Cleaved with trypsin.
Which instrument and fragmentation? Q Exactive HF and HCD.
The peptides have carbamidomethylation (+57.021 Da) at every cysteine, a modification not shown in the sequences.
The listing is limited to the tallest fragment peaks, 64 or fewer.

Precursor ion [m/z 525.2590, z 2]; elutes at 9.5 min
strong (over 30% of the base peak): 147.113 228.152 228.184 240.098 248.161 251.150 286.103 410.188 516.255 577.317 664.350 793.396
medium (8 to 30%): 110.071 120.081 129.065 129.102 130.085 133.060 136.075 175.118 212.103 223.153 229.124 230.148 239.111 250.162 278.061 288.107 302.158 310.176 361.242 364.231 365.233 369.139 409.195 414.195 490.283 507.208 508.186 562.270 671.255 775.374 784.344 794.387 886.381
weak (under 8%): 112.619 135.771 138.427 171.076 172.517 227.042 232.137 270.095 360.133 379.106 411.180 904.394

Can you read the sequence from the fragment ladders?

Precursor (2+) at m/z 525.2590: neutral mass 1048.503 Da.

y ions read from the C-terminal end; the starting point is water plus a proton (19.018):
y1 147.113: +128.095 = K
y2 248.161: +101.048 = T
y3 361.242: +113.081 = L/I
y4 490.283: +129.041 = E
y5 577.317: +87.034 = S
y6 664.350: +87.033 = S
y7 793.396: +129.046 = E
Subtracting the last y ion from MH+: 256.11 = maybe Q + Q

That gives <gap 256.11>ESSELTK; these steps do not settle the rest. Leu and Ile weigh the same, so both are written L.

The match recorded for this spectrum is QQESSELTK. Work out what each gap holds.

256.11: QQ, 256.117 by calculation
The whole peptide comes to 1048.504 Da, against 1048.503 measured.

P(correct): 99%
Ions assigned:
- y1 +K, 147.113
- y2 +T, 248.161
- y3 +L, 361.242
- y4 +E, 490.283
- y5 +S, 577.317
- y6 +S, 664.350
- y7 +E, 793.396
- y1-H2O, 129.102
- y1-NH3, 130.085
- y2-H2O, 230.148
- y7-H2O, 775.374
- b2-H2O, 239.111
- b2-NH3, 240.098
- b3-NH3, 369.139
- b6-H2O, 671.255
- b7-H2O, 784.344
- b8-NH3, 886.381
- prec-H2O(2+), 516.255